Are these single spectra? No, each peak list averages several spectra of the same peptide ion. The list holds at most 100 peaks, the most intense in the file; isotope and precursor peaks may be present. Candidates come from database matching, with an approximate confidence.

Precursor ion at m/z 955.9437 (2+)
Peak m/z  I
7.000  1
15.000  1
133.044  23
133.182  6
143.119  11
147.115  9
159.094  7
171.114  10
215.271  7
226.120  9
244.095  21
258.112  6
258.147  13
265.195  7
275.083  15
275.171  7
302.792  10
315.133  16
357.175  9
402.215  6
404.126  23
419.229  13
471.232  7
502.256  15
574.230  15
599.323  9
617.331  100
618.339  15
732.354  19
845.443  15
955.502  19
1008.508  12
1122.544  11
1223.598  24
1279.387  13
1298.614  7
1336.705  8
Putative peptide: AVC(cam)N(deam)ELTNYLDPTGSQK
Confidence: 0.98
Formula: C80H127N21O31S
Share of listed intensity explained: 58%
Backbone bonds with an ion: 11 of 16
Species: Escherichia coli
Order not fixed by the main ion series: A1-V2, C3-E5, P12-T13, G14-S15
Ion assignments:
147.115  y1
275.171  y2
419.229  y4
617.331  y6
732.354  y7
845.443  y8
1008.508  y9
1122.544  y10
1223.598  y11
1336.705  y12
171.114  b2
258.147  y2-NH3
599.323  y6-H2O
143.119  a2
133.044  imm. C(cam)
618.339  y6 13C

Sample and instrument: Taxonomy: Escherichia coli. Fragmented using HCD.